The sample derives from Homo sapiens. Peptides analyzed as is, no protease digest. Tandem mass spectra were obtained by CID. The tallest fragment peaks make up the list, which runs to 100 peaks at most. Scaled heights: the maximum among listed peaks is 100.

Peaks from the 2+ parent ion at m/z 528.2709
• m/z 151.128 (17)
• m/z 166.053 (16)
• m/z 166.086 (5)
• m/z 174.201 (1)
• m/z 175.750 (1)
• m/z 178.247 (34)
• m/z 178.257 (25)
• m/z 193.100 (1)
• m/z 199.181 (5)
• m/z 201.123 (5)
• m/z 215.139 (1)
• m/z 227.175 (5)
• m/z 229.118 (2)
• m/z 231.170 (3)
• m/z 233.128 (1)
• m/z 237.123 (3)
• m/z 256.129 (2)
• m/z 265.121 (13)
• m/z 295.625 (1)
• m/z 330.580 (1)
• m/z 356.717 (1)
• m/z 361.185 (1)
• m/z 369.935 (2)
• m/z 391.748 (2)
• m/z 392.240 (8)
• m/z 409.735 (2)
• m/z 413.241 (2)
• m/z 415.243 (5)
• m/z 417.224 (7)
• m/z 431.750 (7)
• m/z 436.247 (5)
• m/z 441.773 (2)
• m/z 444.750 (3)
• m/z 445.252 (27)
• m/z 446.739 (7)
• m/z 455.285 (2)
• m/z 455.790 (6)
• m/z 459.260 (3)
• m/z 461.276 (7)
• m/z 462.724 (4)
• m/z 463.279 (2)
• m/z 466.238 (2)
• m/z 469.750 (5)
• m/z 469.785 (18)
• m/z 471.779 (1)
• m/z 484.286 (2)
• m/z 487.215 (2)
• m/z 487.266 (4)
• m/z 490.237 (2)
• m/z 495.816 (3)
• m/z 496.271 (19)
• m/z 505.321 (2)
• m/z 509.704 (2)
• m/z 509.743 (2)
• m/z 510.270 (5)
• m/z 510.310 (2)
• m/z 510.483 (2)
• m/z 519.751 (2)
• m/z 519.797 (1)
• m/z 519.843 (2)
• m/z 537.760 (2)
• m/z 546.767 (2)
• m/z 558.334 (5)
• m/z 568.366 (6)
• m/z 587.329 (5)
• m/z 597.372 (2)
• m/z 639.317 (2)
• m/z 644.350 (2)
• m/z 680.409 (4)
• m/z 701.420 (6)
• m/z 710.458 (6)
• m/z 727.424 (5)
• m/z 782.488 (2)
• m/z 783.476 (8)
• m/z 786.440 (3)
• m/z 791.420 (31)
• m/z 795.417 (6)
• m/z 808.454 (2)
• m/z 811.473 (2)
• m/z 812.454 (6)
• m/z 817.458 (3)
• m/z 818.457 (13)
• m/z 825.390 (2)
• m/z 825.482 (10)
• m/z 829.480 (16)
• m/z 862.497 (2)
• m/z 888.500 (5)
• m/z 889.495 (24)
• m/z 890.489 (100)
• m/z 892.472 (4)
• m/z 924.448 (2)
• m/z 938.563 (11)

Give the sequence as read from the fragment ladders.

The neutral mass of the precursor (m/z 528.2709, 2+) is 1054.527 Da.

y ions: C-terminus first, starting mass water plus a proton (19.018):
y1 166.053: +147.035 = M(+15.99)
y2 265.121: +99.068 = V
y? 639.317: +374.196 = an unassigned stretch
y? 795.417: +156.100 = R
y? 892.472: +97.055 = P
Delta (MH+ - last y): 163.06 = Y

b series (read from the N-terminus; start 1.007, a proton):
b? 417.224: +416.217 = an unassigned stretch
b? 587.329: +170.105 = a gap that could be A + V, or G + L/I
b? 644.350: +57.021 = G
b? 791.420: +147.070 = F
b? 890.489: +99.069 = V
Spacing between the final b ion and MH+ minus water: 147.03 = M(+15.99)

Partial sequence: YPR<gap 170.105>GFVM(ox).

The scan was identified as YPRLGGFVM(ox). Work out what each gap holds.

LG accounts for the 170.105 gap (calc. 170.106).
The whole peptide comes to 1054.527 Da, against 1054.527 measured.

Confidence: near certain, 99%
Peak identities: 890.489 = b8, 791.420 = b7, 496.271 = p-CH4SO 2+, 166.053 = y1, 265.121 = y2, 417.224 = b3, 446.739 = y8 2+, 795.417 = y7, 587.329 = b5, 201.123 = y2-CH4SO, 892.472 = y8, 644.350 = b6, 639.317 = y6, 862.497 = a8, 233.128 = a2, 361.185 = internal GGFV